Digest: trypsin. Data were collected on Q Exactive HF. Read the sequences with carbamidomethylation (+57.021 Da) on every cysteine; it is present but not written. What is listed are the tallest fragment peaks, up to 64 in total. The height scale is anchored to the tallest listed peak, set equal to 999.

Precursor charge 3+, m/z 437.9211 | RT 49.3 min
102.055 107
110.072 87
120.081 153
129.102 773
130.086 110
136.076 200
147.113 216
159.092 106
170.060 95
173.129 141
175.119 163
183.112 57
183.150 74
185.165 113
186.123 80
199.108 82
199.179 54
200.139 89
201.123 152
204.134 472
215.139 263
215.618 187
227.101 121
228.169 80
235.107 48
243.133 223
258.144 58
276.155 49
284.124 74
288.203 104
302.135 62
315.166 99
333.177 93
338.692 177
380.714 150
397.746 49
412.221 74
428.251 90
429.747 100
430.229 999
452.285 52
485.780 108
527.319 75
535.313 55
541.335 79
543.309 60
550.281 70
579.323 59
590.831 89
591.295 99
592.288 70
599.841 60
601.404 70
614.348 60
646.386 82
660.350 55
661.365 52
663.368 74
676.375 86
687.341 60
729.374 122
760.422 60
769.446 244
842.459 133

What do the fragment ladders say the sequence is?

The precursor has m/z 437.9211 and charge 3+, which gives a neutral mass of 1310.741 Da.

From the C-terminus, the y series, with water plus one proton (19.018) as its origin:
y1 147.113: +128.095 = K
y2 204.134: +57.021 = G
y3 333.177: +129.043 = E
y4 430.229: +97.052 = P
y5 543.309: +113.080 = L/I
y6 614.348: +71.039 = A
y7 729.374: +115.026 = D
y8 842.459: +113.085 = L/I
Delta (MH+ - last y): 469.29 = residues left unassigned

Start at 1.007 (a proton) and follow the b series from the N-terminus:
b2 243.133: +242.126 = possibly E + L/I, or K + N
b ion 769.446: +526.313 = residues left unassigned

b 243.133 plus y 842.459 differs from the neutral mass plus two protons by 227.16 = possibly K + V

Sequence with mass gaps: <gap 242.126><gap 227.16>LDALPEGK. L stands for leucine or isoleucine, which have the same mass.

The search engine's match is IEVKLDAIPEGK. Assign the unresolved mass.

242.126 = IE (calculated 242.127)
227.16 = VK (calculated 227.163)
Its calculated mass is 1310.745 Da, and the precursor gives 1310.741.

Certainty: confident
Annotation: y1 (147.11); y2 (204.13); y3 (333.18); y4 (430.23); y4^2+ (215.62); y5 (543.31); y6 (614.35); y7 (729.37); y8 (842.46); y9^2+ (485.78); y10^2+ (535.31); y11^2+ (599.84); b2 (243.13); b7 (769.45); y1-H2O (129.10); y1-NH3 (130.09); y2-H2O (186.12); y3-H2O (315.17); y4-H2O (412.22); y11-H2O^2+ (590.83); b4-H2O (452.29); a2 (215.14); internal PE-CO (199.11); internal PE (227.10); internal VK (228.17); internal PEG (284.12); internal KLDA (428.25); Imm-E (102.06)